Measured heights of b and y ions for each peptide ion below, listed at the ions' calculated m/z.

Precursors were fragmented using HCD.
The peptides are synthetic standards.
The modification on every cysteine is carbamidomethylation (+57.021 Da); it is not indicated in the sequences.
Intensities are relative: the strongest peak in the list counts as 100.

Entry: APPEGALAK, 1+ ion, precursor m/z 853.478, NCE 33
147.113	6	y1
169.097	34	b2
218.150	7	y2
266.150	7	b3
331.234	16	y3
395.193	7	b4
402.271	15	y4
452.214	35	b5
459.293	37	y5
523.251	51	b6
636.335	94	b7
685.388	54	y7
707.372	53	b8
782.441	100	y8

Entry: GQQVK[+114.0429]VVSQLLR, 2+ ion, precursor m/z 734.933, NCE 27
175.119	19	y1
186.087	21	b2
288.203	14	y2
314.146	52	b3
401.287	14	y3
413.214	29	b4
528.830	8	y8++
529.346	18	y4
578.364	16	y9++
616.378	65	y5
642.393	34	y10++
655.352	22	b5
706.423	13	y11++
715.446	69	y6
754.421	18	b6
814.515	81	y7
853.489	23	b7
940.521	4	b8
1056.652	100	y8
1155.721	50	y9
1181.664	7	b10
1283.779	18	y10
1294.748	9	b11

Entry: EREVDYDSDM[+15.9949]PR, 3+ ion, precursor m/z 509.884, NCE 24
175.119	2	y1
210.107	2	y3++
267.621	4	y4++
272.172	24	y2
286.151	2	b2
311.137	18	y5++
315.148	5	b5++
368.650	7	y6++
396.680	3	b6++
415.194	5	b3
419.207	21	y3
450.182	8	y7++
454.193	8	b7++
497.709	5	b8++
514.262	18	b4
534.234	33	y4
555.223	2	b9++
621.266	83	y5
628.740	1	b10++
629.289	100	b5
736.293	43	y6
792.352	23	b6
899.356	5	y7
907.379	18	b7
994.411	1	b8
1109.438	2	b9